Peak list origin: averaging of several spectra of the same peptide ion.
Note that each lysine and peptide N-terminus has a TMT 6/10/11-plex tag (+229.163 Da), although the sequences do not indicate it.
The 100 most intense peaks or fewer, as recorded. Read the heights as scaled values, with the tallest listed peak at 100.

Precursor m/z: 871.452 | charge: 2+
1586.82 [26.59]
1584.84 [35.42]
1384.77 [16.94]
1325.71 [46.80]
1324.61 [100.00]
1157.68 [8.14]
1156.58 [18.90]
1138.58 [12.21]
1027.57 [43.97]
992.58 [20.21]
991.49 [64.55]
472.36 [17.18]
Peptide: ELNELYAFDAATR [highly likely]
Formula: C75[13C]4H121N18[15N]O25; Intensity explained: 81%; Cleavages seen: 5 of 12
Interpreted peaks: [(1027.57, "y9"), (1156.58, "y10"), (472.36, "b2"), (991.49, "b6"), (1324.61, "b9"), (1138.58, "y10-H2O"), (992.58, "b6 isotope"), (1157.68, "y10 isotope"), (1325.71, "b9 isotope")]

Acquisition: The sample material stems from Zea mays. Fragmentation technique: CID. Fragment m/z values are accurate only to about 0.5.